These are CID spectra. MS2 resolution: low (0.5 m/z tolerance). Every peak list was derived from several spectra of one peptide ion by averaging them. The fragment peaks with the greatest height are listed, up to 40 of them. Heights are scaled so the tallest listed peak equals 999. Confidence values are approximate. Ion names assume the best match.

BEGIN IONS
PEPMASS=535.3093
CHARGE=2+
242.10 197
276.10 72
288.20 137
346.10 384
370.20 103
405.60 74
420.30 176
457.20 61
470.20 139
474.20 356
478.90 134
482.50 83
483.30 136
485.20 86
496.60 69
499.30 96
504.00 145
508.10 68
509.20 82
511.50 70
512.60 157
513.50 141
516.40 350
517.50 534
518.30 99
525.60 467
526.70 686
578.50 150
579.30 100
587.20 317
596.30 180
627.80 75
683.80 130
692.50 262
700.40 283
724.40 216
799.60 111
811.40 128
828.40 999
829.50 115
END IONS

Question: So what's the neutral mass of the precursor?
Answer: 1068.604 Da; that is (m/z − 1.00728) times 2.

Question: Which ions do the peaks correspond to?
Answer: 346.10 = y(3) +GNR, 474.20 = y(4) +Q, 587.20 = y(5) +L, 700.40 = y(6) +L, 828.40 = y(7) +Q, 478.90 = y(8)^2+ +Q, 242.10 = b(2) +IQ, 370.20 = b(3) +Q, 483.30 = b(4) +L, 596.30 = b(5) +L, 724.40 = b(6) +Q, 457.20 = y(4)-NH3, 811.40 = y(7)-NH3, 526.70 = parent-H2O^2+, 829.50 = y(7) iso1

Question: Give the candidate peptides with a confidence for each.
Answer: IQQLLQGNR (confidence 99%)